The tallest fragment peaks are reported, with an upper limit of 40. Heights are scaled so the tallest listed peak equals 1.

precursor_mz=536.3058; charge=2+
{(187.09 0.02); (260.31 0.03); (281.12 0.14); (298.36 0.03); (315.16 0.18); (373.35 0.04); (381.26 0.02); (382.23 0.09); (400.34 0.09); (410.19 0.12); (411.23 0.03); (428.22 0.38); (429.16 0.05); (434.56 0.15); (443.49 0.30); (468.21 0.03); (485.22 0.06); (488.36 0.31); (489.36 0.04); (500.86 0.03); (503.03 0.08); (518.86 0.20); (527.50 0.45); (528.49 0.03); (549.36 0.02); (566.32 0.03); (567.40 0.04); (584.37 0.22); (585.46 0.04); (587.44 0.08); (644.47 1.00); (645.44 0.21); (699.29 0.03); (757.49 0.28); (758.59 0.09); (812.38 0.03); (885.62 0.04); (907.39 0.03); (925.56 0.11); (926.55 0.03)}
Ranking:
1) ADQIGVDLLK	very strong
Modifications: none; Molecular formula: C47H82N12O16; Theoretical neutral mass: 1070.5972 Da; Matched intensity: 87%; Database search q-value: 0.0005
Interpreted peaks:
187.09: b2
260.31: y2
315.16: b3
373.35: y3
400.34: a4
410.19: b4-H2O
428.22: b4
429.16: b4 iso1
434.56: y8-H2O++
443.49: y8++
468.21: b5-NH3
485.22: b5
488.36: y4
489.36: y4 iso1
500.86: y9++
527.50: prec-H2O++
566.32: b6-H2O
567.40: b6-NH3
584.37: b6
585.46: b6 iso1
587.44: y5
644.47: y6
645.44: y6 iso1
699.29: b7
757.49: y7
758.59: y7 iso1
812.38: b8
885.62: y8
925.56: b9
926.55: b9 iso1

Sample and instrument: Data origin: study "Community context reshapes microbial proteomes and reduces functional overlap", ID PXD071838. Digestion of the proteins employed trypsin. The fragmentation method was CID. Fragment tolerance: 0.5 m/z.